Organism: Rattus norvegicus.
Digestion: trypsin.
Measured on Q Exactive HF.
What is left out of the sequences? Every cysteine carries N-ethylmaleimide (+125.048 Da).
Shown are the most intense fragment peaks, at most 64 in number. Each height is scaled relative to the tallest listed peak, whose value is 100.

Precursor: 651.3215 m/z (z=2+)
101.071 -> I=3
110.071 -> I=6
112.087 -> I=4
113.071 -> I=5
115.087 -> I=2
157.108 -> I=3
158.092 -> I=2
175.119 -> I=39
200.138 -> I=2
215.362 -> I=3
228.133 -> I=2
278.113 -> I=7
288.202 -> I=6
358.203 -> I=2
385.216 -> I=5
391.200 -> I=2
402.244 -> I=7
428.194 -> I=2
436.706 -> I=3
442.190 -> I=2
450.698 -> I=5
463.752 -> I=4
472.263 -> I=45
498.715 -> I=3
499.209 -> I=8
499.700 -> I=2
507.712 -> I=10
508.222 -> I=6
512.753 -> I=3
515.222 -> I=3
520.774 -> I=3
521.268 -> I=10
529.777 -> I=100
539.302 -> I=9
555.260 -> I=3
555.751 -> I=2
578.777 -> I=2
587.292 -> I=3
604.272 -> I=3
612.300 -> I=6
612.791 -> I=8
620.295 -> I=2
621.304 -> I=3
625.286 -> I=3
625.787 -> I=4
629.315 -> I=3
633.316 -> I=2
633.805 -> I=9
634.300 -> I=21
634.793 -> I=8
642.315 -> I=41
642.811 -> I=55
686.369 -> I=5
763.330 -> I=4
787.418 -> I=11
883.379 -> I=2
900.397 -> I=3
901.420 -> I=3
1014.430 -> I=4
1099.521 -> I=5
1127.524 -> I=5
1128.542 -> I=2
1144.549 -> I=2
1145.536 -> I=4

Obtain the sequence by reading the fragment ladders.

Precursor (2+) at m/z 651.3215: neutral mass 1300.628 Da.

Take water plus a proton (19.018) as the start and read the y series from the C-terminus:
y1 175.119: +156.101 = R
y2 288.202: +113.083 = L/I
y3 402.244: +114.042 = N
y4 539.302: +137.058 = H
y5 686.369: +147.067 = F
y6 787.418: +101.049 = T
From the last y ion up to MH+: 514.22 = residues left unassigned

The b-ion series, read from the N-terminus, with a start of 1.007 (one proton):
b? 515.222: +514.215 = residues left unassigned
b? 763.330: +248.108 = a gap, perhaps F + T
b? 900.397: +137.067 = H
b? 1014.430: +114.033 = N
b? 1127.524: +113.094 = L/I
Beyond the last b ion, up to the whole peptide (MH+, less water): 156.10 = R

These steps get as far as <514.215>TFHNLR, leaving the gaps open. Any L could be I.

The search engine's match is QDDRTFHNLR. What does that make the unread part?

- QDDR: calculated 514.214, observed 514.215
Total: 1300.627 Da calculated, 1300.628 Da from the precursor.

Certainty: 99%
Interpreted peaks:
a1 101.071
H immonium 110.071
R-NH3 immonium 112.087
y1-H2O 157.108
y1-NH3 158.092
y1 175.119
int NL-CO 200.138
int NL 228.133
y2 288.202
y3-NH3 385.216
y3 402.244
b7-NH3²⁺ 442.190
b7²⁺ 450.698
y7-NH3²⁺ 463.752
y7²⁺ 472.263
b8-H2O²⁺ 498.715
b8-NH3²⁺ 499.209
b4 515.222
y8-H2O²⁺ 520.774
y8-NH3²⁺ 521.268
y8²⁺ 529.777
y4 539.302
b9-H2O²⁺ 555.260
b9-NH3²⁺ 555.751
y9-NH3²⁺ 578.777
y9²⁺ 587.292
parent-H2O²⁺ 642.315
parent-NH3²⁺ 642.811
y5 686.369
b6 763.330
y6 787.418
b7-NH3 883.379
b7 900.397
b8 1014.430
a9 1099.521
b9 1127.524